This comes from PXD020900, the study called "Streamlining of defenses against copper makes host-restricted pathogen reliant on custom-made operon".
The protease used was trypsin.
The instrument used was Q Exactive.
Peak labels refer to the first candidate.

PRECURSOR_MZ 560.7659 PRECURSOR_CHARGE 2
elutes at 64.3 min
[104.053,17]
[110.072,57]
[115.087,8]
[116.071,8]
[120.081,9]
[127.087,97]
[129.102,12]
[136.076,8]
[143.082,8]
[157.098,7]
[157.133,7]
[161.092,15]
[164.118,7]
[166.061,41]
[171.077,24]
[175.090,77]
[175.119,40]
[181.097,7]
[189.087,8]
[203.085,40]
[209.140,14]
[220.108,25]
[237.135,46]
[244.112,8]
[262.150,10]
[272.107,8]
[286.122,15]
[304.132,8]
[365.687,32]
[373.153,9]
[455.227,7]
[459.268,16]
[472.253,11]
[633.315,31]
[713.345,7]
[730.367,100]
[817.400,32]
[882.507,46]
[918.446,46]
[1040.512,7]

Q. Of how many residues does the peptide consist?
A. 10 residues.

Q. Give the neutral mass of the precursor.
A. 1119.517 Da [(m/z − 1.00728) × 2].

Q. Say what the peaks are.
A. 175.119 y1; 459.268 y4; 633.315 y5; 730.367 y6; 365.687 y6^2; 817.400 y7; 918.446 y8; 203.085 b2; 304.132 b3; 713.345 y6-NH3; 286.122 b3-H2O; 373.153 b4-H2O; 175.090 a2; 161.092 int. TS-CO; 171.077 int. TS-H2O; 189.087 int. TS; 244.112 int. PC(pam)-CO; 272.107 int. PC(pam); 104.053 imm. M

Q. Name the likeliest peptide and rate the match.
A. AMTSPC(pam)GNIR - 90%

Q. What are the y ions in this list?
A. y1, y4, y5, y6, y7 and y8.

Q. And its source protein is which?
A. 4-hydroxyphenylpyruvate dioxygenase (hppD, A0ABR4RI68), residues 219 to 228.

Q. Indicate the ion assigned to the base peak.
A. At m/z 730.367 the ion is y6, which denotes the last 6 residues (PCGNIR), charge 1+.